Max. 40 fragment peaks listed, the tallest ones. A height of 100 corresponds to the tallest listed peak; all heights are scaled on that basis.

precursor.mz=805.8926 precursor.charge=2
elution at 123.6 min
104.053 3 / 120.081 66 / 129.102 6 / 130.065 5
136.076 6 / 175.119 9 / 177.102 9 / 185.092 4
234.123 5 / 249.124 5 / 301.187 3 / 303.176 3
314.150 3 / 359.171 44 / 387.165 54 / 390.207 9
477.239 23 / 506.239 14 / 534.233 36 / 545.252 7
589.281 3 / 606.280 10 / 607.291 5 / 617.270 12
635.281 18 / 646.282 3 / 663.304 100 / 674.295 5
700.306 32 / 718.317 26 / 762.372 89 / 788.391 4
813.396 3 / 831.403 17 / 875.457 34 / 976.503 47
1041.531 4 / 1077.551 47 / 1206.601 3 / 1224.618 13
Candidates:
1) [Gln->pyro-Glu]-QAGFFTTIVGESSQR (99%)
Formula: C71H107N19O24
Monoisotopic mass: 1609.7736 Da
Precursor error: -1.9 ppm
Intensity explained: 86%
Cleavages seen: 11 of 14
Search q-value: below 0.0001
Observed mass: 1609.771 Da
Residues whose order the peaks leave open: Q1-F4
Peak assignments:
175.119: y1
303.176: y2
390.207: y3
477.239: y4
606.280: y5
663.304: y6
762.372: y7
875.457: y8
976.503: y9
1077.551: y10
1224.618: y11
387.165: b4
534.233: b5
635.281: b6
646.282: y6-NH3
1206.601: y11-H2O
617.270: b6-H2O
718.317: b7-H2O
831.403: b8-H2O
359.171: a4
506.239: a5
249.124: internal-FT
120.081: imm. F

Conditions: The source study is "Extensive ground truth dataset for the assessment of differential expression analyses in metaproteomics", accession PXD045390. Enzyme: trypsin. Measured on Orbitrap Exploris 480 (HCD).